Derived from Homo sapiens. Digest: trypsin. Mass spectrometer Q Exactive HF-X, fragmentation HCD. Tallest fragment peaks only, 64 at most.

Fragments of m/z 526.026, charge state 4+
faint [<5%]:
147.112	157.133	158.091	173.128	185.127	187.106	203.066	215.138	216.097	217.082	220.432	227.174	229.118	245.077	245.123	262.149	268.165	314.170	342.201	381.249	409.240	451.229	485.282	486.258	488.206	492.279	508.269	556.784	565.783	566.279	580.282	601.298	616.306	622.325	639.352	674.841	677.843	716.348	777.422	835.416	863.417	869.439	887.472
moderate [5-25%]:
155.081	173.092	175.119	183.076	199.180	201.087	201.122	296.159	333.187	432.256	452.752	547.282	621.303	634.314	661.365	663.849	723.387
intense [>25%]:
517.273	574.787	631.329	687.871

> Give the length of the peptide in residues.
A total of 18 residues.

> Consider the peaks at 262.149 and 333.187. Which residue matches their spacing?
It works out to 71.038, which fits alanine (A) (residue mass 71.037).

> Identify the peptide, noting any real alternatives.
KYSIFTEKDEILSDVASR
Est. probability: 99%

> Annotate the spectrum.
158.091: y1-NH3
175.119: y1
245.123: y2-NH3
262.149: y2
333.187: y3
432.256: y4
486.258: y9-H2O(2+)
492.279: b4
547.282: y5
556.784: b9(2+)
616.306: y6-H2O
621.303: b10(2+)
622.325: b5-NH3
634.314: y6
639.352: b5
677.843: b11(2+)
835.416: b14(2+)
869.439: b7

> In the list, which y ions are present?
y1, y2, y3, y4, y5 and y6.

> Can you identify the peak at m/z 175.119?
m/z 175.119 is due to y1, that is, the last residue (R), charge 1+.

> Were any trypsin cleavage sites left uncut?
Missed cleavages: 2; C-terminal to K1 and K8.